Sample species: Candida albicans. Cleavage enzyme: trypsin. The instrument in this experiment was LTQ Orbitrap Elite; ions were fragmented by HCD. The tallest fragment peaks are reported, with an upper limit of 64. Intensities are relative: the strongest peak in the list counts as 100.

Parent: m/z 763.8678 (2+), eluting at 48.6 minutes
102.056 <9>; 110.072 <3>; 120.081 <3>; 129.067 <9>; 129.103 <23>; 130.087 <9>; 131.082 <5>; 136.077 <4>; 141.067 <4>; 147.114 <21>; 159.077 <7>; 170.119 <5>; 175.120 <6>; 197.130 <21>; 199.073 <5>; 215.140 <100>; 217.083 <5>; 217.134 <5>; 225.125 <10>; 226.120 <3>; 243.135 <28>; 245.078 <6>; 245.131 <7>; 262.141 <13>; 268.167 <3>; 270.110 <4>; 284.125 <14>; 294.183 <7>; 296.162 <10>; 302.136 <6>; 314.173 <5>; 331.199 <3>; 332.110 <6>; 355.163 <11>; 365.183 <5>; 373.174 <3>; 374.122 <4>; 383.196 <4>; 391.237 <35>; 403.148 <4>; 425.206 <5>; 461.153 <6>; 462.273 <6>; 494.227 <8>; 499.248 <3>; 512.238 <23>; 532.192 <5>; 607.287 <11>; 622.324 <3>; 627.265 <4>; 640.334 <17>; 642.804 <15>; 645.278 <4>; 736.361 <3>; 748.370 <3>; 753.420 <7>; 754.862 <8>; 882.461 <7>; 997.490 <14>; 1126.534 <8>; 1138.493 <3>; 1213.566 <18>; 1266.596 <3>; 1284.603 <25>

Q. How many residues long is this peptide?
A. Its length is 13 residues.

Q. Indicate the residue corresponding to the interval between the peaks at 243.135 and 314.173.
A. Gap 71.038: alanine (A), residue mass 71.037.

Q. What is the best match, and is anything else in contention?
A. EIASEDEIKSYDK, 99%

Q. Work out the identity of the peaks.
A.
102.06  a1+
129.10  y1-H2O+
130.09  y1-NH3+
131.08  int(AS-CO)
136.08  Y immonium
141.07  int(AS-H2O)
147.11  y1+
159.08  int(AS)
199.07  int(SE-H2O)
215.14  a2+
217.08  int(SE)
225.13  b2-H2O+
243.14  b2+
245.08  int(ED)
262.14  y2+
296.16  b3-H2O+
314.17  b3+
332.11  int(SED)
374.12  int(EDE)
383.20  b4-H2O+
403.15  int(ASED)
425.21  y3+
461.15  int(SEDE)
494.23  y4-H2O+
499.25  y8++
512.24  y4+
607.29  y10++
622.32  y5-H2O+
627.27  b6-H2O+
640.33  y5+
642.80  y11++
645.28  b6+
753.42  y6+
754.86  prec-H2O++
882.46  y7+
997.49  y8+
1126.53  y9+
1213.57  y10+
1266.60  y11-H2O+
1284.60  y11+

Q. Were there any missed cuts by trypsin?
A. Cleavage was missed after K9, for a total of 1.

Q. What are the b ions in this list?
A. b2, b3 and b6.